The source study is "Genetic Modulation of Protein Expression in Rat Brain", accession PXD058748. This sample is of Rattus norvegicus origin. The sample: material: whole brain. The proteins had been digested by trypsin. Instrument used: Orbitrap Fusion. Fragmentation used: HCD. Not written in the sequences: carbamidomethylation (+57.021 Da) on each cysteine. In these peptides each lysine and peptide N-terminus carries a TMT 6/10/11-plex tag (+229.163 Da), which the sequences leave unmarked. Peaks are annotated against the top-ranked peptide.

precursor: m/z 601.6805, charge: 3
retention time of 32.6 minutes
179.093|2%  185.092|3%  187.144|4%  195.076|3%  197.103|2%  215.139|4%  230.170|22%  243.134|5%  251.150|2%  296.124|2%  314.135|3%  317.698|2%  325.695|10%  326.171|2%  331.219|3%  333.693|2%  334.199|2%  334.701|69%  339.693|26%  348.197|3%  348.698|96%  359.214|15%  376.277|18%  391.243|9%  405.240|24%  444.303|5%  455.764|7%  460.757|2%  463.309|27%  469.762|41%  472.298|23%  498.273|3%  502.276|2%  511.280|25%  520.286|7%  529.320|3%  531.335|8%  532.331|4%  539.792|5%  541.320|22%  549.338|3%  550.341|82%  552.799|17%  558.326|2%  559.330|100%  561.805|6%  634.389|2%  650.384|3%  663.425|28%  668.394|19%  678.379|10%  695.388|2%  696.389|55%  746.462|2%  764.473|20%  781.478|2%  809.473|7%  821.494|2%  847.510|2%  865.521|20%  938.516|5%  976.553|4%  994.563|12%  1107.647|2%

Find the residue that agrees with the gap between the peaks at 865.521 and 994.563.
Gap of 129.042 observed, consistent with residue mass 129.043 for glutamate (E).

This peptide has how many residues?
It contains 12 residues.

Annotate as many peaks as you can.
376.277 [y1 +K]; 463.309 [y2 +S]; 550.341 [y3 +S]; 663.425 [y4 +I]; 764.473 [y5 +T]; 865.521 [y6 +T]; 994.563 [y7 +E]; 1107.647 [y8 +L]; 359.214 [b1 +E]; 472.298 [b2 +L]; 559.330 [b3 +S]; 696.389 [b4 +H]; 348.698 [b4++]; 809.473 [b5 +L]; 405.240 [b5++]; 938.516 [b6 +E]; 469.762 [b6++]; 520.286 [b7++ +T]; 532.331 [y3-H2O]; 746.462 [y5-H2O]; 847.510 [y6-H2O]; 976.553 [y7-H2O]; 541.320 [b3-H2O]; 678.379 [b4-H2O]; 339.693 [b4-H2O++]; 460.757 [b6-H2O++]; 511.280 [b7-H2O++]; 561.805 [b8-H2O++]; 331.219 [a1]; 444.303 [a2]; 531.335 [a3]; 668.394 [a4]; 781.478 [a5]; 187.144 [int(TI-CO)]; 215.139 [int(TI)]; 243.134 [int(LE)]; 251.150 [int(HL)]; 230.170 [cleaved tag]

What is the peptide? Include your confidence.
ELSHLETTISSK
Est. probability: 0.99

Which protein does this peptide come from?
Tyrosine-protein phosphatase non-receptor type substrate 1 (Sirpa, P97710), residues 192 to 203.

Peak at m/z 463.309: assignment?
At m/z 463.309: y2, corresponding to the last 2 residues (SK), charge 1+.

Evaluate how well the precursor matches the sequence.
Calculated m/z: 601.6803; error: +0.3 ppm.

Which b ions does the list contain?
b1, b2, b3, b4, b5, b6 and b7.